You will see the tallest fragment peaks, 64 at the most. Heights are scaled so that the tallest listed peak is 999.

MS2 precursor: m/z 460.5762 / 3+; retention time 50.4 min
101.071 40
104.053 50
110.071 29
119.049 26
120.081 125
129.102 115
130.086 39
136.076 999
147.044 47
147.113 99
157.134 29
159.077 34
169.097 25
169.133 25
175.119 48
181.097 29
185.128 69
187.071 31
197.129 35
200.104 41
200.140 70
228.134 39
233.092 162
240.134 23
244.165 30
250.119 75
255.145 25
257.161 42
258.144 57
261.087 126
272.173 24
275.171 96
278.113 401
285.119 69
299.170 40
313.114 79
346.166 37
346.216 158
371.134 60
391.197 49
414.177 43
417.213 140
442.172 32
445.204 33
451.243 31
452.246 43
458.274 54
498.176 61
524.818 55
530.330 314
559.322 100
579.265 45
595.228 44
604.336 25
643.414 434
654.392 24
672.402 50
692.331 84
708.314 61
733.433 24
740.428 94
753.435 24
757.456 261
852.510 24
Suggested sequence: C(cam)HAEPILTSVPR [0.90]
Modified residues: carbamidomethylation on C1 | Precursor mass error: +2.9 ppm | Share of listed intensity explained: 9% | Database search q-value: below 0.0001 | Residues whose order the peaks leave open: C1-E4, S9-V10
Labelled peaks:
mz,ion
110.071,immonium H
175.119,y1
255.145,y2-17
272.173,y2
458.274,y4
498.176,b4
559.322,y5
595.228,b5
654.392,y6-18
672.402,y6
708.314,b6
Further peaks fit a co-eluting peptide: YNLALAQK, 2+, precursor 460.76. Ions: y1 147.113, y2 275.171, b2 278.113, b3 391.197, y5 530.330, y6 643.414, y7 757.456

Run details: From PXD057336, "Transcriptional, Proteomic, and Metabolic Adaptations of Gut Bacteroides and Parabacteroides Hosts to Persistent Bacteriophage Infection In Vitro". Protease: trypsin. Fragment spectra were generated by HCD and measured on Orbitrap Exploris 480.